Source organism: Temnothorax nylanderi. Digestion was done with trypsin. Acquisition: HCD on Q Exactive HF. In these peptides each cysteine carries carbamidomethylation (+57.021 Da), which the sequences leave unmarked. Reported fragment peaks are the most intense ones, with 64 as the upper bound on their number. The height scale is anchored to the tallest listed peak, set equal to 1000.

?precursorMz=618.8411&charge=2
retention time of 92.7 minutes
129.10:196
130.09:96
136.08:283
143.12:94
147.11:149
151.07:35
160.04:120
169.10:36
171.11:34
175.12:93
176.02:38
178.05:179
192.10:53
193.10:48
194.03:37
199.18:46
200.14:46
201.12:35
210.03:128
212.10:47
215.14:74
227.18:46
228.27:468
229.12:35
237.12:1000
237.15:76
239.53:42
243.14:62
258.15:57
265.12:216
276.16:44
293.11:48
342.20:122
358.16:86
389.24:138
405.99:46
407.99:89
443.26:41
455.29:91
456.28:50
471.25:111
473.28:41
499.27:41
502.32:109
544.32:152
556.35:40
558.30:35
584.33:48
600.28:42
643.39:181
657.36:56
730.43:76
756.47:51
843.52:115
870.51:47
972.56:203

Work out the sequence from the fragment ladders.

The precursor at m/z 618.8411, charge 2+, has a neutral mass of 1235.668 Da.

y-ion series, C-terminus onward, starting at 19.018 (water plus a proton):
y1 147.11: +128.09 = K
y2 276.16: +129.05 = E
y3 389.24: +113.08 = L/I
y4 502.32: +113.08 = L/I
y6 730.43: +228.11 = a gap, perhaps D + L/I, or E + V, or M + P
y7 843.52: +113.09 = L/I
y8 972.56: +129.04 = E
Step from the last y ion to MH+: 264.11 = a gap, perhaps T + Y

What the steps support is [gap 264.11]EL[gap 228.11]LLEK; they leave the rest open. L = Leu or Ile.

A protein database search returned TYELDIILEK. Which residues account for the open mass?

The gap of 264.11 is TY, calculated 264.111.
The gap of 228.11 is DI, calculated 228.111.
Calculated mass 1235.665 Da; observed 1235.668 Da.

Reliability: almost certain
Interpreted peaks: 129.10 is y1-H2O | 130.09 is y1-NH3 | 136.08 is imm. Y | 147.11 is y1 | 199.18 is internal II-CO | 201.12 is internal LD-CO | 215.14 is internal EL-CO | 227.18 is internal II | 229.12 is internal LD | 237.12 is a2 | 243.14 is internal EL | 258.15 is y2-H2O | 265.12 is b2 | 276.16 is y2 | 293.11 is internal YE | 342.20 is internal LDI | 358.16 is internal ELD | 389.24 is y3 | 455.29 is internal LDII | 471.25 is internal ELDI | 502.32 is y4 | 730.43 is y6 | 843.52 is y7 | 972.56 is y8